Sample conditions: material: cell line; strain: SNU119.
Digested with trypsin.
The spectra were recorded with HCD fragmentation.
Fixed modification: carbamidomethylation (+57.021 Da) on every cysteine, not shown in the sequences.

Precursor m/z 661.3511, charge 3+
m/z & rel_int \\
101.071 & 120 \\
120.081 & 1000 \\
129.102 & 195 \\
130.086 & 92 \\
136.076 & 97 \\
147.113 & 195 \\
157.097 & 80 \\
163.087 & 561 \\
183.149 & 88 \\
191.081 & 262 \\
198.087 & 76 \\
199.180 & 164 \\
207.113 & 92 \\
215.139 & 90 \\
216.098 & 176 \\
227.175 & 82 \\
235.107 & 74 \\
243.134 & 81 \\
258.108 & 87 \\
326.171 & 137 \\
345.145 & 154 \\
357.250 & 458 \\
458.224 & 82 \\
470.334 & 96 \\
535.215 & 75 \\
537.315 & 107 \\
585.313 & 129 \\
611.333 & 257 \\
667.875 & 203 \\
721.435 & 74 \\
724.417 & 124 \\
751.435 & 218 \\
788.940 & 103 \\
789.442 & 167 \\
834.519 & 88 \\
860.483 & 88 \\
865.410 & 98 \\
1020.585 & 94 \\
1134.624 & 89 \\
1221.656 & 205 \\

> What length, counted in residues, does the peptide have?
17 residues.

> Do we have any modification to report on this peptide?
Yes, it is modified: carbamylation on the N-terminus.

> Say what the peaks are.
* 101.071 = Imm-Q
* 120.081 = Imm-F
* 129.102 = y1-H2O
* 130.086 = y1-NH3
* 147.113 = y1
* 163.087 = a1
* 191.081 = b1
* 198.087 = int SQ-H2O
* 199.180 = int LL-CO
* 215.139 = int EL-CO
* 216.098 = int SQ
* 227.175 = int LL
* 243.134 = int EL
* 258.108 = int QE
* 357.250 = y3
* 458.224 = int SQEL
* 470.334 = y4
* 535.215 = b4
* 611.333 = y11++
* 667.875 = y12++
* 721.435 = y6
* 724.417 = y13++
* 788.940 = y14++
* 789.442 = y14++ 13C
* 834.519 = y7
* 1020.585 = y9
* 1134.624 = y10
* 1221.656 = y11

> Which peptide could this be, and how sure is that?
(carb)-FSQELLSNGELNHLPLK
Probability correct: 99%
Not ruled out: none